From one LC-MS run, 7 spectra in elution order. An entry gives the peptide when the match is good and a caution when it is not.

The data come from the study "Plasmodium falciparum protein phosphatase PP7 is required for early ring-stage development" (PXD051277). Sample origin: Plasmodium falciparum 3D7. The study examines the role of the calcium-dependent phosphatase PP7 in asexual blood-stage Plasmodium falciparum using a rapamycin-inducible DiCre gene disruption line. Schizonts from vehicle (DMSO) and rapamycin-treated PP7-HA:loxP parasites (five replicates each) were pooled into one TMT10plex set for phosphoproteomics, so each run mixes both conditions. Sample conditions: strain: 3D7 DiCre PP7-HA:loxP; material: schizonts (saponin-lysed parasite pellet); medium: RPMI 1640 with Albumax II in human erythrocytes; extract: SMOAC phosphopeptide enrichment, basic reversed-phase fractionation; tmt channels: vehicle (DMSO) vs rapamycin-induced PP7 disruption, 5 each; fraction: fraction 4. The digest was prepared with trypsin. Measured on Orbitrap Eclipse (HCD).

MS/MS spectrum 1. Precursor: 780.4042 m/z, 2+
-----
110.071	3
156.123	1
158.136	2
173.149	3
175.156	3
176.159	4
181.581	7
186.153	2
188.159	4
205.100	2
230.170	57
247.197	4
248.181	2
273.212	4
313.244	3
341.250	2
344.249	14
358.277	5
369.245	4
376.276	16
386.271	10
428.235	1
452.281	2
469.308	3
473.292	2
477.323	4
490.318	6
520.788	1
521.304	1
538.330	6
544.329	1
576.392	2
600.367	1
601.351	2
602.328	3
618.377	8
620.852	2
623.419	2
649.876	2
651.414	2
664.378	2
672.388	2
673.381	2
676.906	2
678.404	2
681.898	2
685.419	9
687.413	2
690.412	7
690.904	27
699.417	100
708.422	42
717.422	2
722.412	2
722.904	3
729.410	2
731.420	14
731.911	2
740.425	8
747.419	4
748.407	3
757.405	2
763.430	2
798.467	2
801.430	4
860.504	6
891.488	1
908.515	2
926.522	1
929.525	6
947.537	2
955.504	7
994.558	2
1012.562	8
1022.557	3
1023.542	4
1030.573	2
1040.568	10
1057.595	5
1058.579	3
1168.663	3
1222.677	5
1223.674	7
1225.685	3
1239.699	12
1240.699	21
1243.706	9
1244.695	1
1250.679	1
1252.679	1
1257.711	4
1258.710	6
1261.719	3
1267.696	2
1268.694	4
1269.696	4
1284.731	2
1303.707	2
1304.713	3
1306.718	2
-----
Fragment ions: 376.28 [y1+], 490.32 [y2+], 618.38 [y3+], 747.42 [y4+], 860.50 [y5+], 386.27 [b1+], 473.29 [y2-NH3+], 600.37 [y3-H2O+], 601.35 [y3-NH3+], 729.41 [y4-H2O+], 929.53 [y6-H3PO4+], 469.31 [b2-CH4SO+], 602.33 [b3-H3PO4+], 358.28 [a1+], 731.42 [parent-H3PO4++], 748.41 [parent-CH4SO++], 230.17 [tag ion]
Sequence: [+229.1629]-RM[+15.9949]S[+79.9663]LEQNK[+229.1629]
Confidence: strong
Intensity explained: 24% | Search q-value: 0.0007 | Protein match: Uncharacterized protein (PF3D7_1206300, A0A143ZZM5) | Protein positions: 1182-1189 | Species: Plasmodium falciparum

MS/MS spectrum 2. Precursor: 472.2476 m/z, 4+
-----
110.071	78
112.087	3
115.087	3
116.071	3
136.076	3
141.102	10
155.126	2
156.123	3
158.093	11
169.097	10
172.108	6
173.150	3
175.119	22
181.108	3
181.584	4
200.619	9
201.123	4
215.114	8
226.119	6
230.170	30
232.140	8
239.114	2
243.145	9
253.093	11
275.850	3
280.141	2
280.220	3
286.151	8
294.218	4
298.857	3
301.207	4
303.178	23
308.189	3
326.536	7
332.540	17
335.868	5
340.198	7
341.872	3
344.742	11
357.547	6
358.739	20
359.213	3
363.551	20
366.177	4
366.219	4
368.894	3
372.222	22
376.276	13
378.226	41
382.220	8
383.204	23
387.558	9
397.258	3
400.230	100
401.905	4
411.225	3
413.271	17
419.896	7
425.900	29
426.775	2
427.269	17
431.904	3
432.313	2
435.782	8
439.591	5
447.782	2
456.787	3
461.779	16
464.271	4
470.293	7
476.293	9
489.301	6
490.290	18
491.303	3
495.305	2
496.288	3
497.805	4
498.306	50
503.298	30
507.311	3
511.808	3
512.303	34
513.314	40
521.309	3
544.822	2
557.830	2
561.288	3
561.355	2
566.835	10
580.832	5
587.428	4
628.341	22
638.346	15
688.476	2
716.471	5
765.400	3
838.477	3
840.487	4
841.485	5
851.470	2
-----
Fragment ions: 175.12 [y1+], 232.14 [y2+], 303.18 [y3+], 400.23 [y4+], 200.62 [y4++], 513.31 [y5+], 628.34 [y6+], 765.40 [y7+], 383.20 [y7++], 587.43 [b1+], 294.22 [b1++], 716.47 [b2+], 358.74 [b2++], 427.27 [b3++], 561.29 [b5++], 158.09 [y1-NH3+], 215.11 [y2-NH3+], 286.15 [y3-NH3+], 382.22 [y4-H2O+], 496.29 [y5-NH3+], 461.78 [b4-H3PO4++], 512.30 [b5-H3PO4++], 580.83 [b6-H3PO4++], 638.35 [b7-H3PO4++], 688.48 [a2+], 141.10 [PA-CO internal], 169.10 [PA internal], 226.12 [PAG internal], 239.11 [TH internal], 253.09 [HD internal], 366.18 [HDL internal], 110.07 [H immonium], 112.09 [R-NH3 immonium], 230.17 [tag ion]
Sequence: [+229.1629]-K[+229.1629]EHS[+79.9663]THDLPAGR
Confidence: strong
Not ruled out: [+229.1629]-K[+229.1629]EHST[+79.9663]HDLPAGR - very weak
Intensity explained: 54% | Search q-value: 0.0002 | Protein match: Uncharacterized protein (PF3D7_0702500, Q8IC42) | Protein positions: 177-188 | Species: Plasmodium falciparum

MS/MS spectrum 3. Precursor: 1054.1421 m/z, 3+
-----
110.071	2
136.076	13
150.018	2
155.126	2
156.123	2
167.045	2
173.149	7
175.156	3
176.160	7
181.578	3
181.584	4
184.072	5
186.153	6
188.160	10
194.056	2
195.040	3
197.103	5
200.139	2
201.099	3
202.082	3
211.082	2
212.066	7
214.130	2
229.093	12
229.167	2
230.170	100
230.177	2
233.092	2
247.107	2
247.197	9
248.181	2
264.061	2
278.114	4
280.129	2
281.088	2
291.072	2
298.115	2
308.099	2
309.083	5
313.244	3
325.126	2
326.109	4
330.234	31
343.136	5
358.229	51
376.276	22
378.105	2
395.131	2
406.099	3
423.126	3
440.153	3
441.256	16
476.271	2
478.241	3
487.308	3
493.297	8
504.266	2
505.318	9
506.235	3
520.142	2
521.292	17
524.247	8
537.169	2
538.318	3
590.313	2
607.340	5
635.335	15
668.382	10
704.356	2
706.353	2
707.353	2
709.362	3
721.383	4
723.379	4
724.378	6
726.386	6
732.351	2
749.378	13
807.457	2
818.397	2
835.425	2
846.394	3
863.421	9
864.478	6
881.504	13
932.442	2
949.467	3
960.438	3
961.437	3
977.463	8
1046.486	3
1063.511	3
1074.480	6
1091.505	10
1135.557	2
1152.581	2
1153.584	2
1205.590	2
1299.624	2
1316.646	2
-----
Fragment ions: 376.28 [y1+], 505.32 [y2+], 668.38 [y3+], 881.50 [y5+], 441.26 [y5++], 358.23 [b1+], 521.29 [b2+], 635.34 [b3+], 749.38 [b4+], 863.42 [b5+], 977.46 [b6+], 1091.51 [b7+], 487.31 [y2-H2O+], 807.46 [y4-NH3+], 864.48 [y5-NH3+], 1152.58 [y8-H3PO4+], 504.27 [b2-NH3+], 732.35 [b4-NH3+], 846.39 [b5-NH3+], 960.44 [b6-NH3+], 1074.48 [b7-NH3+], 330.23 [a1+], 493.30 [a2+], 607.34 [a3+], 721.38 [a4+], 835.43 [a5+], 949.47 [a6+], 1063.51 [a7+], 184.07 [NS-H2O internal], 201.10 [NN-CO internal], 202.08 [NS internal], 214.13 [GR internal], 229.09 [NN internal], 278.11 [YN internal], 343.14 [NNN internal], 506.24 [GRYE internal], 136.08 [Y immonium], 230.17 [tag ion], 961.44 [b6-NH3+ isotope], 1153.58 [y8-H3PO4+ isotope]
Sequence: [+229.1629]-QYNNNNNINSNNNYS[+79.9663]SDGRYEK[+229.1629]
Confidence: very weak
Not ruled out: [+229.1629]-QYNNNNNINSNNNY[+79.9663]SSDGRYEK[+229.1629] - very weak; [+229.1629]-QYNNNNNINSNNNYSS[+79.9663]DGRYEK[+229.1629] - very weak; [+229.1629]-QYNNNNNINS[+79.9663]NNNYSSDGRYEK[+229.1629] - very weak
Protein match: Vacuolar protein sorting-associated protein 45 (PF3D7_0216400, O96243) | Protein positions: 198-219 | Species: Plasmodium falciparum

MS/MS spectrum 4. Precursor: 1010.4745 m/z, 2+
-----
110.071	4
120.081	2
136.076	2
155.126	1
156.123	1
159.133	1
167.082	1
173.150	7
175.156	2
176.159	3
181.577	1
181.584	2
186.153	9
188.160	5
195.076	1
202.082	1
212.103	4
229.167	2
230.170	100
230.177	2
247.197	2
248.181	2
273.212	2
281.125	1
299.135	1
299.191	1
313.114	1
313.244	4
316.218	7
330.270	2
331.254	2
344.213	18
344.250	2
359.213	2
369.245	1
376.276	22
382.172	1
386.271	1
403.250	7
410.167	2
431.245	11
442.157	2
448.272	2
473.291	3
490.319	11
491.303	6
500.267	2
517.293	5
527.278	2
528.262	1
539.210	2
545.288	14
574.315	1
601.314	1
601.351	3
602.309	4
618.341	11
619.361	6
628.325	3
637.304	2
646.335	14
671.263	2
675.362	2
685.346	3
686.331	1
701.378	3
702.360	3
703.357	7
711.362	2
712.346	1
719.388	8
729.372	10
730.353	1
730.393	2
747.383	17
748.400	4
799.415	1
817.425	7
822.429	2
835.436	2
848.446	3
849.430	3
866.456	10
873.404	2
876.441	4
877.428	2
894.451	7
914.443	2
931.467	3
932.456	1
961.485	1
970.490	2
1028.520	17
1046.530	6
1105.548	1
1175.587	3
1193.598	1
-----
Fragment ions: 376.28 [y1+], 490.32 [y2+], 619.36 [y3+], 748.40 [y4+], 344.21 [b1+], 431.25 [b2+], 545.29 [b3+], 646.34 [b4+], 747.38 [b5+], 894.45 [b6+], 1105.55 [b8+], 473.29 [y2-NH3+], 601.35 [y3-H2O+], 730.39 [y4-H2O+], 817.43 [y5-H3PO4+], 931.47 [y6-H3PO4+], 1028.52 [y7-H3PO4+], 1175.59 [y8-H3PO4+], 527.28 [b3-H2O+], 528.26 [b3-NH3+], 628.33 [b4-H2O+], 729.37 [b5-H2O+], 730.35 [b5-NH3+], 876.44 [b6-H2O+], 877.43 [b6-NH3+], 316.22 [a1+], 403.25 [a2+], 517.29 [a3+], 618.34 [a4+], 719.39 [a5+], 866.46 [a6+], 961.49 [parent-H3PO4++], 202.08 [SN internal], 212.10 [PN internal], 120.08 [F immonium], 230.17 [tag ion]
Sequence: [+229.1629]-NSNTTFPNS[+79.9663]EENK[+229.1629]
Confidence: very strong
Intensity explained: 71% | Protein match: K Homology domain-containing protein (PF3D7_1359600, A0A5K1K8U0) | Protein positions: 207-219 | Species: Plasmodium falciparum

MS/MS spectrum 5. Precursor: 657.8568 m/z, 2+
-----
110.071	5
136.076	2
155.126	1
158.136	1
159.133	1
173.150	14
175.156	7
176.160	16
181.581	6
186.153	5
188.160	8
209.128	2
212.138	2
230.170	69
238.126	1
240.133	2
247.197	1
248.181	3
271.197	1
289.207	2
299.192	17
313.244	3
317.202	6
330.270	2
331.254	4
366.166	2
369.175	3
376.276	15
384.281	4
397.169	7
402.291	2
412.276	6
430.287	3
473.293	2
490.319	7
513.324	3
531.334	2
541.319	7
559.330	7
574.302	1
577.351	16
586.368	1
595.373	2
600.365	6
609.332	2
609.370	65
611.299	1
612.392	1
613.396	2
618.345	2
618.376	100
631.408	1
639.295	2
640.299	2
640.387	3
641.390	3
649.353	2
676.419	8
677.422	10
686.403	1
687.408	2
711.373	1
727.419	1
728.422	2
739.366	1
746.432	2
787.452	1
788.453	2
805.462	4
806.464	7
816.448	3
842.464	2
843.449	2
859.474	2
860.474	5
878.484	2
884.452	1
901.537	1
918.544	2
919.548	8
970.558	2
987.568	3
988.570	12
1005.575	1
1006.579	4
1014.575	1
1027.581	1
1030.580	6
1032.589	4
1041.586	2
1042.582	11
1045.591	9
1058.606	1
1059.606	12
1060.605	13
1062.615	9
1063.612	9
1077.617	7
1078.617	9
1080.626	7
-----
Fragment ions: 376.28 [y1+], 490.32 [y2+], 577.35 [y3+], 676.42 [y4+], 805.46 [y5+], 918.54 [y6+], 397.17 [b1+], 639.30 [b3+], 473.29 [y2-NH3+], 787.45 [y5-H2O+], 412.28 [b2-H3PO4+], 541.32 [b3-H3PO4+], 640.39 [b4-H3PO4+], 727.42 [b5-H3PO4+], 369.18 [a1+], 611.30 [a3+], 230.17 [tag ion]
Sequence: [+229.1629]-S[+79.9663]LEVSNK[+229.1629]
Confidence: strong
Intensity explained: 24% | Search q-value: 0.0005 | Protein match: Uncharacterized protein (PF3D7_0707200, C0H4L9) | Protein positions: 736-742 | Species: Plasmodium falciparum

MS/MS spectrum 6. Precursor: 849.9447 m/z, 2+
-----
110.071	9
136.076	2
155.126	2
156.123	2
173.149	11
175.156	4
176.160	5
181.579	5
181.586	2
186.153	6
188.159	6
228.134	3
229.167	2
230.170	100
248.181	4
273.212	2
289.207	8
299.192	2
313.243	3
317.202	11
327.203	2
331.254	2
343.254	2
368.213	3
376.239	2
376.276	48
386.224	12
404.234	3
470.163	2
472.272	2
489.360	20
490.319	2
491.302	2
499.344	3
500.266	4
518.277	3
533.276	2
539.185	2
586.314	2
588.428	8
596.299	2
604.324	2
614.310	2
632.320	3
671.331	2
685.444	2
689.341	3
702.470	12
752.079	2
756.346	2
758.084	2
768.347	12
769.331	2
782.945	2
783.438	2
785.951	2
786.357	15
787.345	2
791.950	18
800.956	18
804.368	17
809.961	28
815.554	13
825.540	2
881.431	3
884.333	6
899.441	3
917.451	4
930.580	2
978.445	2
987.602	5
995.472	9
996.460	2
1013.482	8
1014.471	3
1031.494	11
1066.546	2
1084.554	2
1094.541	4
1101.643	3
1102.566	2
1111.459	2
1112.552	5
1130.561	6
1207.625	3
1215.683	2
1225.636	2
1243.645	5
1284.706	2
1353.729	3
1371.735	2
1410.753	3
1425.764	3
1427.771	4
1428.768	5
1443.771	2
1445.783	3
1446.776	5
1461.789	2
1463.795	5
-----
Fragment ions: 376.28 [y1+], 489.36 [y2+], 588.43 [y3+], 702.47 [y4+], 815.55 [y5+], 930.58 [y6+], 987.60 [y7+], 1101.64 [y8+], 1215.68 [y9+], 317.20 [b1+], 884.33 [b6+], 1111.46 [b8+], 685.44 [y4-NH3+], 1284.71 [y10-H3PO4+], 386.22 [b2-H3PO4+], 500.27 [b3-H3PO4+], 614.31 [b4-H3PO4+], 671.33 [b5-H3PO4+], 786.36 [b6-H3PO4+], 899.44 [b7-H3PO4+], 1013.48 [b8-H3PO4+], 1112.55 [b9-H3PO4+], 1225.64 [b10-H3PO4+], 289.21 [a1+], 800.96 [parent-H3PO4++], 327.20 [INV internal], 230.17 [tag ion]
Sequence: [+229.1629]-SS[+79.9663]NNGDINVIK[+229.1629]
Confidence: very strong
Intensity explained: 52% | Protein match: Polyadenylate-binding protein-interacting protein 1, putative (PF3D7_1107300, Q8IIS9) | Protein positions: 1769-1779 | Species: Plasmodium falciparum

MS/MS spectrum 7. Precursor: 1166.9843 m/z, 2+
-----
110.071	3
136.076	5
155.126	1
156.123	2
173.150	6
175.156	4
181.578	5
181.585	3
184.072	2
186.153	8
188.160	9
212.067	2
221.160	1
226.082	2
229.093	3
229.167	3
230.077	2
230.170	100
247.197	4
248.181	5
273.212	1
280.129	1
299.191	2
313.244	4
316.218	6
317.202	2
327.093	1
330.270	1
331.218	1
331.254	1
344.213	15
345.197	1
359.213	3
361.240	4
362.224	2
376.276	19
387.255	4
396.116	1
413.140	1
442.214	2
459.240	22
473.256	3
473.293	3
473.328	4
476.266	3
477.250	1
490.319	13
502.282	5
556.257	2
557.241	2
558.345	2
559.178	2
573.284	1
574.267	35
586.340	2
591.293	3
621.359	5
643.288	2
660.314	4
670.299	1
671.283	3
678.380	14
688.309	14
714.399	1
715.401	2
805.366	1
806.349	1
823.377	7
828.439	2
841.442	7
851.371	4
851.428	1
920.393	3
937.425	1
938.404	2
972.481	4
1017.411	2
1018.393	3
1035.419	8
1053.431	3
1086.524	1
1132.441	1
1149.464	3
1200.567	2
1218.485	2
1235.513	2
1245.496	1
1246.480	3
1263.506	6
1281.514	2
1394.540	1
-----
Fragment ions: 376.28 [y1+], 490.32 [y2+], 621.36 [y3+], 678.38 [y4+], 841.44 [y5+], 972.48 [y6+], 1086.52 [y7+], 1200.57 [y8+], 344.21 [b1+], 459.24 [b2+], 574.27 [b3+], 688.31 [b4+], 851.37 [b5+], 473.29 [y2-NH3+], 442.21 [b2-NH3+], 556.26 [b3-H2O+], 557.24 [b3-NH3+], 670.30 [b4-H2O+], 671.28 [b4-NH3+], 920.39 [b6-H3PO4+], 1035.42 [b7-H3PO4+], 1149.46 [b8-H3PO4+], 1263.51 [b9-H3PO4+], 1394.54 [b10-H3PO4+], 316.22 [a1+], 660.31 [a4+], 823.38 [a5+], 229.09 [NN internal], 230.08 [DN internal], 136.08 [Y immonium], 230.17 [tag ion]
Sequence: [+229.1629]-NDDNYS[+79.9663]DNNMYGMNK[+229.1629]
Confidence: very strong
Intensity explained: 68% | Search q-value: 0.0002 | Protein match: Potassium channel domain-containing protein (PF3D7_1436100, Q8ILA3) | Protein positions: 196-210 | Species: Plasmodium falciparum